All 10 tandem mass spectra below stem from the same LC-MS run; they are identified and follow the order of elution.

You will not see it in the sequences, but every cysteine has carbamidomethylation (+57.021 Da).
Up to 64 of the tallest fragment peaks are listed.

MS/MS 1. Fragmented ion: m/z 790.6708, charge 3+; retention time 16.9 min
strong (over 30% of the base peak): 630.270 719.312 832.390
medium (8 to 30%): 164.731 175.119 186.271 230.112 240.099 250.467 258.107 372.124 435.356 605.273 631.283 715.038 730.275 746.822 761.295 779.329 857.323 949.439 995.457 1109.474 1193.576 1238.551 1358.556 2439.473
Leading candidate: QEMENNEKEENYINSNNDR
Conf.: highly likely
Mass error: +3.4 ppm
Assigned peaks: 175.119 is y1 | 230.112 is a2 | 240.099 is b2-H2O | 258.107 is b2 | 372.124 is b3-NH3 | 605.273 is y5 | 719.312 is y6 | 761.295 is b12-NH3(2+) | 832.390 is y7 | 857.323 is b7-H2O | 995.457 is y8 | 1238.551 is y10

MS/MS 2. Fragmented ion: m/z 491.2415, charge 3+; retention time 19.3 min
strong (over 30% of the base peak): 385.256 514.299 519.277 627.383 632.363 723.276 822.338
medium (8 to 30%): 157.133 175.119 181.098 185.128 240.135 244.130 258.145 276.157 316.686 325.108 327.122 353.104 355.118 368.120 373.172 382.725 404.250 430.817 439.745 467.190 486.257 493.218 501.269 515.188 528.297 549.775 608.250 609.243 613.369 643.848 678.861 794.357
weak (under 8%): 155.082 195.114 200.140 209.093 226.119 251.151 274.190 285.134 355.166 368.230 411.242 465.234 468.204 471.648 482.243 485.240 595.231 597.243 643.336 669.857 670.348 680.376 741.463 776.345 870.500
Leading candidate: EPFHDDVIDKEK
Conf.: highly likely
Mass error: +2.4 ppm
Assigned peaks: 209.093 is b2-H2O | 258.145 is y2-H2O | 276.157 is y2 | 316.686 is y5(2+) | 368.120 is internal HDD | 373.172 is internal DKE | 404.250 is y3 | 467.190 is internal HDDV | 485.240 is prec-H2O(3+) | 486.257 is internal IDKE | 493.218 is b4-H2O | 501.269 is y4-H2O | 515.188 is internal FHDD | 519.277 is y4 | 549.775 is y9(2+) | 608.250 is b5-H2O | 632.363 is y5 | 723.276 is b6-H2O | 822.338 is b7-H2O

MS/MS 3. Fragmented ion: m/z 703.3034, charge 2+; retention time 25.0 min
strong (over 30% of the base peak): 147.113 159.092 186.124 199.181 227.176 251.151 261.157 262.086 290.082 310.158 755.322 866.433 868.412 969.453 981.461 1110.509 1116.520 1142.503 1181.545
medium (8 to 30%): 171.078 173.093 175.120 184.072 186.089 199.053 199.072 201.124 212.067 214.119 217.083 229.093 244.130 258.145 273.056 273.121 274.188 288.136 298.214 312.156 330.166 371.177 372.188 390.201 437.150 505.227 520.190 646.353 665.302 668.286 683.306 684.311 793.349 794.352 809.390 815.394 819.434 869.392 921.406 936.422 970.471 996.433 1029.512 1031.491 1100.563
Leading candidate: CEFTISYDENK
Conf.: almost certain
Mass error: +3.9 ppm
Assigned peaks: 147.113 is y1 | 244.130 is y2-NH3 | 261.157 is y2 | 262.086 is a2 | 290.082 is b2 | 372.188 is y3-H2O | 390.201 is y3 | 437.150 is b3 | 505.227 is y4 | 520.190 is b4-H2O | 668.286 is y5 | 755.322 is y6 | 868.412 is y7 | 969.453 is y8 | 1116.520 is y9

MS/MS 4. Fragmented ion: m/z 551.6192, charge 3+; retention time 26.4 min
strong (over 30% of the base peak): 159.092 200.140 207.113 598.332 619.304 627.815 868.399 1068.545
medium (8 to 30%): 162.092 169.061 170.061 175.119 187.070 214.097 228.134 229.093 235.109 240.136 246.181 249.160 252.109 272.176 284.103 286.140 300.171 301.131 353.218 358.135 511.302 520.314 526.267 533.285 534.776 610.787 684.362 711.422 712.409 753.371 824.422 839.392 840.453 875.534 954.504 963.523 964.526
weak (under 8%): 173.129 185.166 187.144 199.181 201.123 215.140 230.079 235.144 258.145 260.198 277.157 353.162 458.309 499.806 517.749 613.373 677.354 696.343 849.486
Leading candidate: EGVLWNNEISHQVK
Conf.: almost certain
Mass error: +2.4 ppm
Assigned peaks: 159.092 is Imm-W | 169.061 is b2-H2O | 173.129 is internal IS-CO | 187.070 is b2 | 200.140 is internal QV-CO | 201.123 is internal IS | 228.134 is internal QV | 229.093 is internal NN | 246.181 is y2 | 258.145 is a3 | 272.176 is internal LW-CO | 286.140 is b3 | 300.171 is internal LW | 301.131 is internal WN | 358.135 is internal NNE | 511.302 is y4 | 526.267 is y9-NH3(2+) | 534.776 is y9(2+) | 598.332 is y5 | 619.304 is y10-NH3(2+) | 627.815 is y10(2+) | 684.362 is y11(2+) | 711.422 is y6 | 840.453 is y7 | 954.504 is y8 | 1068.545 is y9

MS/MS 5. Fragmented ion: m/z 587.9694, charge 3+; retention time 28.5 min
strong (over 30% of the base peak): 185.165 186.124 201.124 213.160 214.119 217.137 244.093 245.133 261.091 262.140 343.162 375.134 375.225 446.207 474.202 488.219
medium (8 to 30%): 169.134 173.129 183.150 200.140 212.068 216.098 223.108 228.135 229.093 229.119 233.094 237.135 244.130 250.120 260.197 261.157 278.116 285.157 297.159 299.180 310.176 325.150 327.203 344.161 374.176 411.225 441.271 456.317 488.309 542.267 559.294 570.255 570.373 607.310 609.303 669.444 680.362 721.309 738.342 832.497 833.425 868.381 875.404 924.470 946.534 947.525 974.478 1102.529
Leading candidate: LGNLYVQVHEGFTER
Conf.: highly likely
Mass error: +1.0 ppm
Assigned peaks: 285.157 is b3 | 609.303 is y5 | 721.309 is y6-NH3 | 738.342 is y6 | 875.404 is y7 | 974.478 is y8 | 1102.529 is y9
Likely interfering peptide: DINYVNPVIK (2+, m/z 587.83): 229.119 is b2 | 260.197 is y2 | 343.162 is b3 | 456.317 is y4 | 832.497 is y7 | 946.534 is y8

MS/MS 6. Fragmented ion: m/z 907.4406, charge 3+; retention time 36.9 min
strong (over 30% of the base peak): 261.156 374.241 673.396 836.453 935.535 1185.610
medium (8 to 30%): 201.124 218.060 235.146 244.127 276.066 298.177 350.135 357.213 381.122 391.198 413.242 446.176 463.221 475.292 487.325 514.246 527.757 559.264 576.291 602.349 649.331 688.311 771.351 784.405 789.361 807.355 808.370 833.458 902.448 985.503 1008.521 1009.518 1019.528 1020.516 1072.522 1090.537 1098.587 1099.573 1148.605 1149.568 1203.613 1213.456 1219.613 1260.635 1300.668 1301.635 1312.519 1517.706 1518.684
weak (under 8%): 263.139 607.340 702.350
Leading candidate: DKSEVETLTSLGCDSYVYADIINK
Conf.: almost certain
Mass error: +3.7 ppm
Assigned peaks: 201.124 is internal SL | 218.060 is internal GC | 235.146 is internal YV-CO | 244.127 is b2 | 261.156 is y2 | 263.139 is internal YV | 276.066 is internal CD | 350.135 is internal YAD | 357.213 is y3-NH3 | 374.241 is y3 | 413.242 is internal ADII | 463.221 is internal YADI | 487.325 is y4 | 559.264 is b5 | 602.349 is y5 | 673.396 is y6 | 688.311 is b6 | 771.351 is b7-H2O | 789.361 is b7 | 836.453 is y7 | 902.448 is b8 | 935.535 is y8 | 985.503 is b9-H2O | 1072.522 is b10-H2O | 1090.537 is b10 | 1098.587 is y9 | 1185.610 is y10 | 1203.613 is b11 | 1260.635 is b12 | 1300.668 is y11 | 1517.706 is y13 | 1518.684 is b14-NH3

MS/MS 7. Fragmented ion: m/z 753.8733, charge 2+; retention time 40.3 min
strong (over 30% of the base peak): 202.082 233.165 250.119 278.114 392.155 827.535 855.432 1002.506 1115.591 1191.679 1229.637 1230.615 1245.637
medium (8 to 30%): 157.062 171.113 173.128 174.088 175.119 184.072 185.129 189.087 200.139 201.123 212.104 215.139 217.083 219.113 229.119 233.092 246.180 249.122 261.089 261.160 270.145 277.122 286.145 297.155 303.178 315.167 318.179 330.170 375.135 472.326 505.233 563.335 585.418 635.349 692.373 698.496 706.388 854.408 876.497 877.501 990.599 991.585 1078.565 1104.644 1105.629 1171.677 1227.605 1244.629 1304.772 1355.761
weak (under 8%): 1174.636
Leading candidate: NYNIFYEFIQR
Conf.: almost certain
Mass error: +1.1 ppm
Assigned peaks: 175.119 is y1 | 250.119 is a2 | 261.089 is b2-NH3 | 278.114 is b2 | 303.178 is y2 | 375.135 is b3-NH3 | 392.155 is b3 | 563.335 is y4 | 692.373 is y5 | 855.432 is y6 | 1002.506 is y7 | 1115.591 is y8 | 1229.637 is y9
Likely interfering peptide: NSISNYELLALIR (2+, m/z 753.42): 202.082 is b2 | 315.167 is b3 | 472.326 is y4 | 698.496 is y6 | 827.535 is y7 | 990.599 is y8 | 1104.644 is y9 | 1191.679 is y10

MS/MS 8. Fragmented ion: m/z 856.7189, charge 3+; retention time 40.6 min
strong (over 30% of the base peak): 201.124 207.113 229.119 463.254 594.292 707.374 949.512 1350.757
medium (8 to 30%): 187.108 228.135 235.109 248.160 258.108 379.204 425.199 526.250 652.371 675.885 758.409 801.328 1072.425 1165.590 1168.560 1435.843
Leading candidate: DLDDENVGDVSMDDVELIMSQTK
Conf.: highly likely
Mass error: +3.7 ppm
Assigned peaks: 187.108 is internal VS | 201.124 is a2 | 229.119 is b2 | 248.160 is y2 | 463.254 is y4 | 594.292 is y5 | 707.374 is y6 | 801.328 is b7 | 949.512 is y8 | 1072.425 is b10

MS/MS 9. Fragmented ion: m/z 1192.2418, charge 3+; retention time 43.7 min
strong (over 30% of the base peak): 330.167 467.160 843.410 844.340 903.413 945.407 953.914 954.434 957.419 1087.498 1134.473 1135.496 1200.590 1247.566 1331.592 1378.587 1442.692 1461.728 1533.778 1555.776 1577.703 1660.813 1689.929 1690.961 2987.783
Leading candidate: FNTLNHDYEITLDENSLIEILDEENENIPK
Conf.: highly likely
Mass error: +1.0 ppm
Assigned peaks: 843.410 is y7 | 945.407 is b16-NH3(2+) | 953.914 is b16(2+) | 954.434 is y8-H2O | 1087.498 is y9 | 1134.473 is b9 | 1200.590 is y10 | 1247.566 is b10 | 1331.592 is b11-NH3 | 1442.692 is y12 | 1461.728 is b12 | 1555.776 is y13

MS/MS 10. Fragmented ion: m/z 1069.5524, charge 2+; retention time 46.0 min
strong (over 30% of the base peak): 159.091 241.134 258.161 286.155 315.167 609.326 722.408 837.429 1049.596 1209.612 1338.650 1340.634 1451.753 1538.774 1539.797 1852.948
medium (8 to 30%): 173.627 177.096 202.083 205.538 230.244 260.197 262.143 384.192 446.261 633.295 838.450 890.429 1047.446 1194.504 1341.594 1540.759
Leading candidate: WVSNLSLECIVDIYGEIK
Conf.: almost certain
Mass error: +6.4 ppm
Assigned peaks: 159.091 is Imm-W | 202.083 is internal SN | 258.161 is a2 | 260.197 is y2 | 286.155 is b2 | 315.167 is internal SNL | 446.261 is y4 | 609.326 is y5 | 722.408 is y6 | 837.429 is y7 | 1049.596 is y9 | 1209.612 is y10 | 1338.650 is y11 | 1451.753 is y12 | 1538.774 is y13 | 1852.948 is y16

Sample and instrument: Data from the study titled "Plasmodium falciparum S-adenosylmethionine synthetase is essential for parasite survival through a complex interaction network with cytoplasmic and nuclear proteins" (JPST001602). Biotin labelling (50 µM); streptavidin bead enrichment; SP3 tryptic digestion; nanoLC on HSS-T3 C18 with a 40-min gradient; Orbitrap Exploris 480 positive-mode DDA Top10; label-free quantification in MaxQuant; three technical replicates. Sample conditions: organism: Plasmodium falciparum; strain: NF54; extract: streptavidin pull-down of biotinylated proteins; method: nanoLC-MS/MS Orbitrap Exploris 480 DDA positive mode. Peptides were generated by digestion with trypsin. Fragmentation was carried out by HCD.